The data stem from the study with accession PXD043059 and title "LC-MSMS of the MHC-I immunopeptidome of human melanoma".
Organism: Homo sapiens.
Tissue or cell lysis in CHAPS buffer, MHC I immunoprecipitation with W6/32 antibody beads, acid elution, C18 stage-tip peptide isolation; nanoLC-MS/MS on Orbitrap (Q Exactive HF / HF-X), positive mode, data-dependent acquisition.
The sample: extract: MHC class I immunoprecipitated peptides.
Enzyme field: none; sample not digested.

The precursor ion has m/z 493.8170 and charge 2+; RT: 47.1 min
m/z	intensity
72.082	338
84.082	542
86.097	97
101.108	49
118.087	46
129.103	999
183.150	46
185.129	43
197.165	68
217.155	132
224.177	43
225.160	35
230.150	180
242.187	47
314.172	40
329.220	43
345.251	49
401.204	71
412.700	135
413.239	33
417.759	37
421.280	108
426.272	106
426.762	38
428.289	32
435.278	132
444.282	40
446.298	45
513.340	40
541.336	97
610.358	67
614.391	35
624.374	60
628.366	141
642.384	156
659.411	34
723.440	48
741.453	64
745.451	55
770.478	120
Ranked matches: {"KLAEVTKVV": "99%"}
Calculated monoisotopic mass: 985.6172 Da
Precursor error: +2.3 ppm
Matched intensity: 55%
Bonds covered: 5 of 8
Taxon: Homo sapiens
Precursor neutral mass: 985.619 Da
Fragment matches:
imm(V): 72.08
imm(K-NH3): 84.08
imm(L/I): 86.10
a1: 101.11
y1: 118.09
y2: 217.16
b2-H2O: 224.18
b2-NH3: 225.16
b2: 242.19
LAE internal: 314.17
VTK internal: 329.22
y3: 345.25
AEVT internal: 401.20
LAEV internal: 413.24
b8-H2O^2: 426.27
b8-NH3^2: 426.76
y4-H2O: 428.29
b8^2: 435.28
y4: 446.30
a5: 513.34
b5: 541.34
a6: 614.39
b6-H2O: 624.37
b6: 642.38
y7: 745.45
b7: 770.48